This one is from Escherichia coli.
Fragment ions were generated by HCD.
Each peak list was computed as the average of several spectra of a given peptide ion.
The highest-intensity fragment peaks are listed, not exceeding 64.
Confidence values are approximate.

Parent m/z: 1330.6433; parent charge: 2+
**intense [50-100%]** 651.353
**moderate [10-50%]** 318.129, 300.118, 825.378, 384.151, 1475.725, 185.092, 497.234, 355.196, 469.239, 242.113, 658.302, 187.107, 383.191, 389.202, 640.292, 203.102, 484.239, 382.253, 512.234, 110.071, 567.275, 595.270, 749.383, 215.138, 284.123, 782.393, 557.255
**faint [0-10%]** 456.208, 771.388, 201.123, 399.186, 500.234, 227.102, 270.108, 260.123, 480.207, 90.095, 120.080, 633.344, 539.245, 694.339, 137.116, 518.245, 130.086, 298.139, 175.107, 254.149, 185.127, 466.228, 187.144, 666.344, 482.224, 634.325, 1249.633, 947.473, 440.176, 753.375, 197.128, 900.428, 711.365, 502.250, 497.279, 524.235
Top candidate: TTDVTGTIELPEGVEM[+57.0215]VM[+57.0215]PGDNIK - very low
Fragment ions:
y1-17 130.086
a2 175.107
b2-18 185.092
b2 203.102
internal TGT-18 242.113
internal TGT 260.123
internal PGD 270.108
internal PEG 284.123
b3-18 300.118
b3 318.129
internal PEGV 383.191
internal PGDN 384.151
b4-18 399.186
internal PGDNI 497.234
b5-18 500.234
internal PEGVE 512.234
b5 518.245
b6-18 557.255
b7-18 658.302
b8-18 771.388
b9-18 900.428